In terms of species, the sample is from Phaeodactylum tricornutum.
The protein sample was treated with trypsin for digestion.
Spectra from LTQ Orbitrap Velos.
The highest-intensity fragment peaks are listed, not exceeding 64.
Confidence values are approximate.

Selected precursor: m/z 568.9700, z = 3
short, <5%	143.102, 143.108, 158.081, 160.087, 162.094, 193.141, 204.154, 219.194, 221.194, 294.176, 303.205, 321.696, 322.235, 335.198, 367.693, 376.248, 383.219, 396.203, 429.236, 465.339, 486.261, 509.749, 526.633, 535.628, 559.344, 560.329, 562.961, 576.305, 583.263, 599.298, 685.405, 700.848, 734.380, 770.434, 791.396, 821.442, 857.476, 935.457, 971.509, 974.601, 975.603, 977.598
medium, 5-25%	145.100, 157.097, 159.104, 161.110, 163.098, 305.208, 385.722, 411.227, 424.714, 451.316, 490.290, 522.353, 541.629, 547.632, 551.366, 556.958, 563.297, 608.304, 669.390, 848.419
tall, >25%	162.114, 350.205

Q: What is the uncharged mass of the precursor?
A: Evaluating 3 × (m/z − 1.00728) gives 1703.888 Da.

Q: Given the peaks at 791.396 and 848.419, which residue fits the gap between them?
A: The observed gap, 57.023, agrees with the residue mass of glycine (G), 57.021.

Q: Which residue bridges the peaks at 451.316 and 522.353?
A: The gap amounts to 71.037; the matching residue is alanine (A) at residue mass 71.037.

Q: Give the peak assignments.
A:
451.32  y1+
522.35  y2+
669.39  y3+
335.20  y3++
770.43  y4+
385.72  y4++
857.48  y5+
429.24  y5++
971.51  y7+
486.26  y7++
608.30  y9++
376.25  b1+
490.29  b2+
734.38  b4+
791.40  b5+
848.42  b6+
935.46  b7+
576.31  y9-CH4SO++
599.30  y9-H2O++
559.34  a3+
547.63  parent-CH4SO+++
562.96  parent-H2O+++
563.30  parent-NH3+++

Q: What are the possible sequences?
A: [+304.2054]-ANPM[+15.9949]GGSTM[+15.9949]AK[+304.2054]
Confidence: very strong, 99%
Also possible: none found